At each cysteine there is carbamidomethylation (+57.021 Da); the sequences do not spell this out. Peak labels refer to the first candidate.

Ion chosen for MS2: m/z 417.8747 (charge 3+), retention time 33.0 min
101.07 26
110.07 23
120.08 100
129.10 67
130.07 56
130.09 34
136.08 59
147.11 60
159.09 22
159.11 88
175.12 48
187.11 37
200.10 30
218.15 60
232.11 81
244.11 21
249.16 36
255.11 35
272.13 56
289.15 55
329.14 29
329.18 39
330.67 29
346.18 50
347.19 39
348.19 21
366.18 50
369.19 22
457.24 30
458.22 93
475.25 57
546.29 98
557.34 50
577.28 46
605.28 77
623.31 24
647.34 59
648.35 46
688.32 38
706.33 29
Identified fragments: y1 +K 147.11, y2 +A 218.15, y3 +E 347.19, y4 +Q 475.25, y5 +A 546.29, y6 +T 647.34, b2 +DR 272.13, b3 +W 458.22, b4 +F 605.28, b5 +T 706.33, y1-H2O 129.10, y1-NH3 130.09, y3-H2O 329.18, y4-H2O 457.24, b2-NH3 255.11, b5-H2O 688.32, AQ internal 200.10, AQE internal 329.14, Imm-Q 101.07, Imm-F 120.08, Imm-W 159.09
Ranked matches: {"DRWFTAQEAK": "very strong, 99%"}
Modified residues: none | Precursor mass error: -1.7 ppm | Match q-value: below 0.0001 | Protein: ATP-dependent Clp protease proteolytic subunit (clpP, A0A9R0UC01) | Position in protein: 173-182

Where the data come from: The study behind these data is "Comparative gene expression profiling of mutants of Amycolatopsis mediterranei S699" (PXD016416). Organism of origin: Amycolatopsis mediterranei S699. The digestion used trypsin. Instrument of acquisition: Q Exactive.